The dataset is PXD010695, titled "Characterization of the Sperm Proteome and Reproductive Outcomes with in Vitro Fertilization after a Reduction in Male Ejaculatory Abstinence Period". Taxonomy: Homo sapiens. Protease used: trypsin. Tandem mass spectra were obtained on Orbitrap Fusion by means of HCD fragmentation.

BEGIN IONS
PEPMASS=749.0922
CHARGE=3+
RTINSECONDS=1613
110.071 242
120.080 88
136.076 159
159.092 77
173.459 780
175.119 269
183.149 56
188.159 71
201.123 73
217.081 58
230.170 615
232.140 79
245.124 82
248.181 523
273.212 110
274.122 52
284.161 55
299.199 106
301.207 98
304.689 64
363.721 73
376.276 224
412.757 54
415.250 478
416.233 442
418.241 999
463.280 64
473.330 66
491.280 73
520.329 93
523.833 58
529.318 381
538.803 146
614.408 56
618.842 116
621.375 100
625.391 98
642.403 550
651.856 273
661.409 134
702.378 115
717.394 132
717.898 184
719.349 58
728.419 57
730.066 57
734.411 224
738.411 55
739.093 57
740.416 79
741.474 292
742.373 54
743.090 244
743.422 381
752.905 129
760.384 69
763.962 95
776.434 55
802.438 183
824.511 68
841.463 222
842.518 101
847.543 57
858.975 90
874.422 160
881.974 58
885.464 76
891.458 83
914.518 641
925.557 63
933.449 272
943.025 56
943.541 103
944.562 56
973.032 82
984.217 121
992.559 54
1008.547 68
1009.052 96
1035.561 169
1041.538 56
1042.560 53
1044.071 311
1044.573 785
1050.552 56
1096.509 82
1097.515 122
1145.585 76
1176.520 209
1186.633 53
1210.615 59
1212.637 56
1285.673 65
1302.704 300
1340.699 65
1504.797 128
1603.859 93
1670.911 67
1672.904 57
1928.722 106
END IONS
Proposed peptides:
  [TMT6plex]-ADLIVTTPEK[TMT6plex]WDGVSR | 99%
Modified residues: a TMT 6/10/11-plex tag on the N-terminus and a TMT 6/10/11-plex tag on K10
Chemical formula: C95[13C]8H167N23[15N]2O30
Calculated mass: 2244.2520 Da
Precursor error: +1.2 ppm
Intensity explained: 46%
Bond coverage: 13 of 15
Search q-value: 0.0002
Taxon: Homo sapiens
Measured neutral mass: 2244.255 Da
Order taken from the database: P8-E9, W11-D12
Peak labels:
159.09	immonium W
175.12	y1
201.12	int(VT)
230.17	intact tag
245.12	y2-NH3
273.21	a1
301.21	b1
416.23	b2
418.24	y4
529.32	b3
538.80	y7++
614.41	a4
642.40	b4
651.86	y9++
702.38	y10++
719.35	y6
741.47	b5
743.09	parent-H2O+++
743.42	parent-NH3+++
752.91	y11++
763.96	b10++
802.44	y12++
824.51	b6-H2O
842.52	b6
858.98	y13++
885.46	int(PEK[TMT6plex]WD)
914.52	b12++
925.56	b7-H2O
943.03	b13++
973.03	y15++
992.56	b14++
1285.67	y9-NH3
1302.70	y9
1504.80	y11
1603.86	y12